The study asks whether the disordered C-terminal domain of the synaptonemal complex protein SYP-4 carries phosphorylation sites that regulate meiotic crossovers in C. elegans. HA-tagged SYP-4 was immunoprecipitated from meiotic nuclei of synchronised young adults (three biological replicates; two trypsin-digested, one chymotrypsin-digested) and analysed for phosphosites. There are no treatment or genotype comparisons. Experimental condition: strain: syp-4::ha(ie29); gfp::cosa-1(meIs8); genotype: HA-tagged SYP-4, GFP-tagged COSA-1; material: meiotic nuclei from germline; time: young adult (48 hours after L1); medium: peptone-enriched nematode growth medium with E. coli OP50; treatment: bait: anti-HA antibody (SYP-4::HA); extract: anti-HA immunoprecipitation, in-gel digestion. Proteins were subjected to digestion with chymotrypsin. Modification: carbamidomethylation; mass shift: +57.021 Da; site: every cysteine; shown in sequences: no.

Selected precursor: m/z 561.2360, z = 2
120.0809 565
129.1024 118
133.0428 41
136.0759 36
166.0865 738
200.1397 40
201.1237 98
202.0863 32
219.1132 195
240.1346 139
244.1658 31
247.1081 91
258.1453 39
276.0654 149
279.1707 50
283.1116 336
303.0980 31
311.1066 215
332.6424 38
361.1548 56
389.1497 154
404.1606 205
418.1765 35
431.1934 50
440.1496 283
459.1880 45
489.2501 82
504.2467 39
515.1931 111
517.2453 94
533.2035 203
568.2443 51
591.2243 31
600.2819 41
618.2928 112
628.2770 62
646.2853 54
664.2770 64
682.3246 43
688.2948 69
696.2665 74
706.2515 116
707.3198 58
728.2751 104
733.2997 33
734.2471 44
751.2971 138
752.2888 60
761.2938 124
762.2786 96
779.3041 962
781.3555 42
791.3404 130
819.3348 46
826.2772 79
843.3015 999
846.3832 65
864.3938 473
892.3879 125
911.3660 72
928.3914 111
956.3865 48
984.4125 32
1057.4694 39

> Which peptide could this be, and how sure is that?
M(ox)YEKCDIF
Match confidence: high

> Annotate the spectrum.
120.0809 imm. F; 133.0428 imm. C(cam); 136.0759 imm. Y; 166.0865 y(1); 247.1081 b(2)-CH4SO; 279.1707 y(2); 283.1116 a(2); 311.1066 b(2); 389.1497 CDI internal; 404.1606 KCD internal; 418.1765 EKC internal; 440.1496 b(3); 504.2467 b(4)-CH4SO; 517.2453 KCDI internal; 533.2035 EKCD internal; 568.2443 b(4); 664.2770 b(5)-CH4SO; 682.3246 y(5); 728.2751 b(5); 779.3041 b(6)-CH4SO; 826.2772 b(6)-NH3; 843.3015 b(6); 892.3879 b(7)-CH4SO; 928.3914 a(7); 956.3865 b(7)

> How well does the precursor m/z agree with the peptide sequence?
The mass error is +0.5 ppm, as the calculated m/z is 561.2357.

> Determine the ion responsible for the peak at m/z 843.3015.
The identity of the m/z 843.3015 peak is b(6): the first 6 residues (MYEKCD), charge 1+.

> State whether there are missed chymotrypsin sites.
The sequence shows 1: after Y2.

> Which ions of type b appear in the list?
b2, b3, b4, b5, b6 and b7.